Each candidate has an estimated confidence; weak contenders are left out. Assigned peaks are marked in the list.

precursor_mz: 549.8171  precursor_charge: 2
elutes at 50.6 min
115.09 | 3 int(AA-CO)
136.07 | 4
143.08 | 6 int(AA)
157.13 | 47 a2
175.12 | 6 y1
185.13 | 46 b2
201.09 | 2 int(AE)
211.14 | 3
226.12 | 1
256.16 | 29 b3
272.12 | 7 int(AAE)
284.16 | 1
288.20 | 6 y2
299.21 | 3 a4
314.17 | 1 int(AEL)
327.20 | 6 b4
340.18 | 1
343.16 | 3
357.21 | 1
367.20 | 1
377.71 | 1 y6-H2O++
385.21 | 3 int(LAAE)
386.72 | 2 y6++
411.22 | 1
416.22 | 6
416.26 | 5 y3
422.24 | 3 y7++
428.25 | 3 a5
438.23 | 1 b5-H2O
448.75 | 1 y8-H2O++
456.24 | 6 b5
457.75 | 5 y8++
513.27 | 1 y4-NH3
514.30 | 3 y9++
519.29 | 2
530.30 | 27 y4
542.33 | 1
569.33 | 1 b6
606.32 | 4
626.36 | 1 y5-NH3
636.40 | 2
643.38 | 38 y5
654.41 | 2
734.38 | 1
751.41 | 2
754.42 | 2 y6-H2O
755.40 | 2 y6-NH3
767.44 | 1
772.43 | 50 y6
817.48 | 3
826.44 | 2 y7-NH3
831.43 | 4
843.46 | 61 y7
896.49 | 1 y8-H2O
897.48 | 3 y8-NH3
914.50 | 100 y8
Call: ALAAELNQLR, almost certain, 99%
Molecular formula: C47H83N15O15
Calculated monoisotopic mass: 1097.6193 Da
Precursor mass error: +0.3 ppm
Share of listed intensity explained: 92%
Protein match: Glial fibrillary acidic protein (GFAP, P14136)
Protein positions: 96-105
Taxon: Homo sapiens
Neutral mass: 1097.620 Da
Probable second peptide in the scan: KLTPITYPQGLAM(ox)AK, 3+, precursor 549.98. Ions: 606.32 y6 | 654.41 b6 | 734.38 y7 | 817.48 b7 | 831.43 y8

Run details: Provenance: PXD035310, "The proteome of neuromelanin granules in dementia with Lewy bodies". Species sampled: Homo sapiens. Proteolytic enzyme: trypsin. Instrument = Orbitrap Fusion Lumos; fragmentation = HCD.